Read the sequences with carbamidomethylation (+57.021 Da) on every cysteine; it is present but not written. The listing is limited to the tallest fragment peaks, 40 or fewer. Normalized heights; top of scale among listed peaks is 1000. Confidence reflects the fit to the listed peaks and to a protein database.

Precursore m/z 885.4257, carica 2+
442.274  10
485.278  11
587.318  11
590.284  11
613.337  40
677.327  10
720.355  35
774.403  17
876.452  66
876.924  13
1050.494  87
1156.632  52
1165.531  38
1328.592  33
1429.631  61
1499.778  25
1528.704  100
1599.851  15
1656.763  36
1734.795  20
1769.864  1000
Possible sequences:
1. LQVTYDPEFHTYEK (prob. 99%)
PTMs: none | Elemental formula: C82H116N18O26 | Calculated monoisotopic mass: 1768.8308 Da | Order taken from the database: P7-F9, H10-K14
Marked peaks:
442.274 b4
587.318 b5-H2O
677.327 y5
720.355 b6
876.924 p-NH3++
1050.494 y8
1165.531 y9
1328.592 y10
1429.631 y11
1528.704 y12
1656.763 y13
Likely co-fragmented peptide: VAVSQQPVSVAIEADQK [z=2] - b5 485.278, y5 590.284, b6 613.337, y7 774.403, y11 1156.632, y14 1499.778

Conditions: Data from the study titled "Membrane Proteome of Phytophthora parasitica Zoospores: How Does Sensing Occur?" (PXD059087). The sample was prepared from Phytophthora nicotianae. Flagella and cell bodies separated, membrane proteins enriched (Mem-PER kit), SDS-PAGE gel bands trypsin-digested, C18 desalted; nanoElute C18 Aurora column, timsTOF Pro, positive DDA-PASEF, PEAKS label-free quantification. The sample: material: zoospore flagella membrane fraction; time: zoospore stage; medium: V8 liquid medium, then 2% water agar for 7 days, zoospores released in water; extract: membrane-enriched (Mem-PER), SDS-PAGE gel band in-gel tryptic digest. Enzymatic digestion was performed using trypsin. Which instrument? timsTOF Pro.